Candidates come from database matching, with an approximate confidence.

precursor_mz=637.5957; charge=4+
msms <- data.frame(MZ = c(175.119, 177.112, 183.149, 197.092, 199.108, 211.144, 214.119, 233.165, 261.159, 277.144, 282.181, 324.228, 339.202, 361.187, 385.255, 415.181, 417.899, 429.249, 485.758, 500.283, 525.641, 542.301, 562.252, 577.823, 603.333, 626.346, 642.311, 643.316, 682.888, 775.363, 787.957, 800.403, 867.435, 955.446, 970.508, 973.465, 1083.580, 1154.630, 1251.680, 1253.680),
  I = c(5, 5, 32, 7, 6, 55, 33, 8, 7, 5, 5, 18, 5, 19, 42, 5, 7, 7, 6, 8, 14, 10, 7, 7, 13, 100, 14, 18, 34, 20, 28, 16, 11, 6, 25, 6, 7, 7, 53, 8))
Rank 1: VNFLEGDPTPLLPALGLYHDPLR (99%)
Modified residues: none
Molecular formula: C119H183N29O33
Calculated monoisotopic mass: 2546.3533 Da
Explained intensity: 89%
Source protein: Potassium voltage-gated channel subfamily B member 1 (Kcnb1, Q03717)
Neutral mass: 2546.354 Da
Order not shown by the fragments: V1-N2, L4-D7, P8-T9, P10-L11, G16-L17, Y18-H19, P21-L22
Peaks accounted for: 626.346 y11(2+), 211.144 int. PL, 1251.680 y11, 385.255 y3, 682.888 y12(2+), 214.119 b2, 183.149 int. PL-CO, 787.957 y14(2+), 970.508 y8, 775.363 b7, 361.187 b3, 324.228 int. PLL, 643.316 b6-NH3, 800.403 y6, 525.641 y14(3+), 542.301 y9(2+), 233.165 int. FL-CO, 500.283 y4, 197.092 b2-NH3, 261.159 int. FL, 417.899 y11(3+), 577.823 y10(2+), 1154.630 y10, 199.108 int. PT, 485.758 y8(2+), 955.446 b9-H2O, 973.465 b9, 175.119 y1, 282.181 int. LPA, 339.202 int. PALG, 415.181 int. LEGD

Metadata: The material is from Mus musculus. The proteins were cleaved with trypsin. MS used: Q Exactive.